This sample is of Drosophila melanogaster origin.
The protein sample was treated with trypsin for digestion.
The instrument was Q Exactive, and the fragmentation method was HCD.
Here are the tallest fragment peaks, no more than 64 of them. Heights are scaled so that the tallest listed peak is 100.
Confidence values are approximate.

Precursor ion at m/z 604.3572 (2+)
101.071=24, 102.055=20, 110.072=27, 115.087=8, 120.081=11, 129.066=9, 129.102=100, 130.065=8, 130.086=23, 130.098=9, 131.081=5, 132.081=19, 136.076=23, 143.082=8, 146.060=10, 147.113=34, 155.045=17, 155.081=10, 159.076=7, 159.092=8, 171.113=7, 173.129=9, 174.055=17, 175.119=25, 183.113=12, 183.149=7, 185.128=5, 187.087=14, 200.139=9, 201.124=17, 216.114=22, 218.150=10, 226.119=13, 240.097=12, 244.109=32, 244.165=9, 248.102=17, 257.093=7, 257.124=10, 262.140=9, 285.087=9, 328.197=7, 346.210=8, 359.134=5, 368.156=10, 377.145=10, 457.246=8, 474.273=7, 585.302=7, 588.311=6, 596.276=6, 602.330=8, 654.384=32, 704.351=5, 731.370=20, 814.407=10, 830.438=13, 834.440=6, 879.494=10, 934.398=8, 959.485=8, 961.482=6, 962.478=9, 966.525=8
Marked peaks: y1-H2O at 129.10; y1 at 147.11; y6 at 654.38; Imm-Q at 101.07; y1-NH3 at 130.09; y8 at 879.49; y2 at 262.14; y9 at 966.53
Best match: KLSPQPPVVDK
ID confidence: high, 90%
Modifications: none
Chemical formula: C55H94N14O16
Matched intensity: 28%
Cleavages seen: 5 of 10
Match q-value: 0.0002
Measured neutral mass: 1206.700 Da